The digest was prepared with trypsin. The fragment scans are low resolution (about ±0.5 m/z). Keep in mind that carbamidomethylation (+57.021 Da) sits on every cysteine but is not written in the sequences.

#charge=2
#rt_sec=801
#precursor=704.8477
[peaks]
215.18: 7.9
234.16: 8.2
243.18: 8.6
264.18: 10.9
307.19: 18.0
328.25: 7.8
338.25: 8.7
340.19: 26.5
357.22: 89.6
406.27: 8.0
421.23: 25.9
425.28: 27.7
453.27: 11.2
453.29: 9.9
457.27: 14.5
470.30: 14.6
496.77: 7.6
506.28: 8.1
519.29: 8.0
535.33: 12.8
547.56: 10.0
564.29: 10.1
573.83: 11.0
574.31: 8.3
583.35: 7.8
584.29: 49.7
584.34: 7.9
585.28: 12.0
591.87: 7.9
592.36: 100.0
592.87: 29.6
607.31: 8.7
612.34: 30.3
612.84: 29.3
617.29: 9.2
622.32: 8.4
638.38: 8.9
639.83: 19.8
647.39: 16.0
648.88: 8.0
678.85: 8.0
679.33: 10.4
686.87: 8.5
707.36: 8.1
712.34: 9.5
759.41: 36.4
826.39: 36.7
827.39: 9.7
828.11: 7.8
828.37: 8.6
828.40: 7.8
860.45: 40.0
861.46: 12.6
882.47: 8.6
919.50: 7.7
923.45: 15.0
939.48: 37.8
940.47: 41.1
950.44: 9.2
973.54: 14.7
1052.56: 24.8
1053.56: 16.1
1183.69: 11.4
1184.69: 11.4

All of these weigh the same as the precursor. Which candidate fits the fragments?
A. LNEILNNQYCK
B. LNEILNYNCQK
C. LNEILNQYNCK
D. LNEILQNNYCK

Candidate C, LNEILNQYNCK. Matches (b and y ions) = 8 for A, 8 for B, 10 for C and 8 for D.

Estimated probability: 0.99
Peak assignments: y2 = 307.19, y3 = 421.23, y4 = 584.29, y5 = 712.34, y6 = 826.39, y7 = 939.48, y8 = 1052.56, b3 = 357.22, b4 = 470.30, b5 = 583.35, b3-17 = 340.19, b4-17 = 453.27, b6-18 = 679.33, y6 iso1 = 827.39, y8 iso1 = 1053.56